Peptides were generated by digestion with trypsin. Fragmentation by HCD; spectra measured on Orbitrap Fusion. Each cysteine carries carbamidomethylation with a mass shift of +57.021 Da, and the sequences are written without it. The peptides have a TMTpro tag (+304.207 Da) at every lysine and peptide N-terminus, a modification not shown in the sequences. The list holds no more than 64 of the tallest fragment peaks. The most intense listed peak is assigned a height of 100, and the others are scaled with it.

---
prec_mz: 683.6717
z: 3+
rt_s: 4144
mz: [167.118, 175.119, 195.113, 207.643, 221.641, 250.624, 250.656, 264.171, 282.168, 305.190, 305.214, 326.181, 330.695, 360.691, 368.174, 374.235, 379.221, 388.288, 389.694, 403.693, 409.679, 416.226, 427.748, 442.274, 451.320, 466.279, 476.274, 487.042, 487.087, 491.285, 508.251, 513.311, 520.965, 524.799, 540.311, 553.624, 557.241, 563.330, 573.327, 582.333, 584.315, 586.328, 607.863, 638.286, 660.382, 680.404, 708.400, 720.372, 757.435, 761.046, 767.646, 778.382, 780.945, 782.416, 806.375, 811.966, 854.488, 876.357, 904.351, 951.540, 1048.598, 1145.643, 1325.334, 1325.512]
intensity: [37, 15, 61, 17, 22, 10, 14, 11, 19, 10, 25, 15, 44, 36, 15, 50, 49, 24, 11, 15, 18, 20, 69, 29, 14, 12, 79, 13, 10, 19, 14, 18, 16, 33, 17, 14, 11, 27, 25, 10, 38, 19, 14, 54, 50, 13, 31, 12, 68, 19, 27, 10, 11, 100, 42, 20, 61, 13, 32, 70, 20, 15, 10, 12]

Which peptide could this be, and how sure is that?
* S(+79.97)PS(+79.97)PAPPPPPPPPPPR (confident, 99%)

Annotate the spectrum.
* 167.12 = PP-CO internal
* 175.12 = y1
* 195.11 = PP internal
* 282.17 = y5^2
* 305.21 = cleaved tag
* 330.70 = y6^2
* 379.22 = y7^2
* 427.75 = y8^2
* 466.28 = y4
* 476.27 = y9^2
* 524.80 = y10^2
* 563.33 = y5
* 573.33 = y11^2
* 638.29 = b3-H3PO4
* 660.38 = y6
* 757.44 = y7
* 806.38 = b5-H3PO4
* 854.49 = y8
* 876.36 = a5
* 904.35 = b5
* 951.54 = y9
* 1048.60 = y10
* 1145.64 = y11

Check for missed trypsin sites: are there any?
Missed sites: 0.

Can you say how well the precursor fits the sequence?
The calculated m/z is 683.6692, so the error is +3.6 ppm.

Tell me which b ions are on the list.
b5.

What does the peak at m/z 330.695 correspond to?
The ion observed at m/z 330.695 is y6^2. It represents the last 6 residues (PPPPPR), charge 2+.